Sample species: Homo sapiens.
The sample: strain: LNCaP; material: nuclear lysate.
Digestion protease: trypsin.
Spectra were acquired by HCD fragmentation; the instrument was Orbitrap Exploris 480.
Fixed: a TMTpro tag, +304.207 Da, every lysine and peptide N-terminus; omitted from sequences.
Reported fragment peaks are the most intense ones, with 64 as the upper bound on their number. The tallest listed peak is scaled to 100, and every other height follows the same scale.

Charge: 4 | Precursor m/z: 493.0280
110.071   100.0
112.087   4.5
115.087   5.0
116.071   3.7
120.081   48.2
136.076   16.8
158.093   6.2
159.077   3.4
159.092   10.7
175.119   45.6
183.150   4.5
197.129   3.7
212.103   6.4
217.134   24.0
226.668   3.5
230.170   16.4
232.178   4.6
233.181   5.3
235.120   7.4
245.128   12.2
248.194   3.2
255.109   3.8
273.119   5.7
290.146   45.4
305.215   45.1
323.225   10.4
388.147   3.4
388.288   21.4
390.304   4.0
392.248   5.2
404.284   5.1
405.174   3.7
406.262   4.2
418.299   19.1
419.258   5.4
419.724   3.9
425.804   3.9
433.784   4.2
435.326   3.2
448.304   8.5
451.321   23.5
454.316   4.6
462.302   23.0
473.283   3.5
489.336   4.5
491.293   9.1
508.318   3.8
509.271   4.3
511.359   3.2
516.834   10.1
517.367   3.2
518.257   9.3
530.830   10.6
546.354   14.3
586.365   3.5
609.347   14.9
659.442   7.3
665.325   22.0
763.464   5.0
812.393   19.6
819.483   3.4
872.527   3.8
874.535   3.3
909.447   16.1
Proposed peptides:
1. WKHPFFLDDR: 99%
Molecular formula: C82[13C]14H139N19[15N]4O21 | Precursor mass error: -1.9 ppm | Protein: Acid ceramidase (ASAH1, Q13510) | Taxon: Homo sapiens | Observed mass: 1968.083 Da | Stretches of unproven order: none
Fragment assignments:
immonium H: 110.071
immonium R-NH3: 112.087
immonium F: 120.081
y1-NH3: 158.093
immonium W: 159.092
y1: 175.119
int. PF-CO: 217.134
int. HP: 235.120
int. PF: 245.128
y2-NH3: 273.119
y2: 290.146
whole tag: 305.215
y3-NH3: 388.147
y3: 405.174
b2++: 462.302
b1: 491.293
y4: 518.257
b3++: 530.830
y5: 665.325
y6: 812.393
y7: 909.447